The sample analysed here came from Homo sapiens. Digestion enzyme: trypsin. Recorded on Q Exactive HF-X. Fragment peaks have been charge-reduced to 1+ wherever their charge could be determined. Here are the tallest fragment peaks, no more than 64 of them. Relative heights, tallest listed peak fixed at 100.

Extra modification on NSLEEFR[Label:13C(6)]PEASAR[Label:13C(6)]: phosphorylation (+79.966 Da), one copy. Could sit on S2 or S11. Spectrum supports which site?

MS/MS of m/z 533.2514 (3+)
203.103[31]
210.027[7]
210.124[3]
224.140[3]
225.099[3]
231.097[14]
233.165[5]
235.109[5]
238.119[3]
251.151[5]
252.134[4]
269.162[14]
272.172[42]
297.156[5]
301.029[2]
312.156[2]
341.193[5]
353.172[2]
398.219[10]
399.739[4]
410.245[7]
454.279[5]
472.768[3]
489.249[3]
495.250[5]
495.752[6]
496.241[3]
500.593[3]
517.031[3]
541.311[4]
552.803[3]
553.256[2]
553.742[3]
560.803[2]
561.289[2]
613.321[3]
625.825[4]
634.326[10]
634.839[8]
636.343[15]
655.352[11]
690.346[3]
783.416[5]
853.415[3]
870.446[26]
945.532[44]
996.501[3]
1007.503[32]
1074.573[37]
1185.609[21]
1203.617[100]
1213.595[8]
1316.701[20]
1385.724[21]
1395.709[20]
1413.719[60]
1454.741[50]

Result: site S2, NS[Phospho]LEEFR[Label:13C(6)]PEASAR[Label:13C(6)]. Placement on S2 fits y8+ at 945.532, y9+ at 1074.573 and y10+ at 1203.617; placement on S11 does not.

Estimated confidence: firm, 99%
Peak labels: 1203.617: y10+; 945.532: y8+; 1074.573: y9+; 1185.609: y10-H2O+; 1385.724: y12-H3PO4+; 1316.701: y11+; 636.343: y6+; 410.245: y4+; 297.156: b3-H3PO4+; 399.739: y7++; 500.593: precursor-H3PO4+++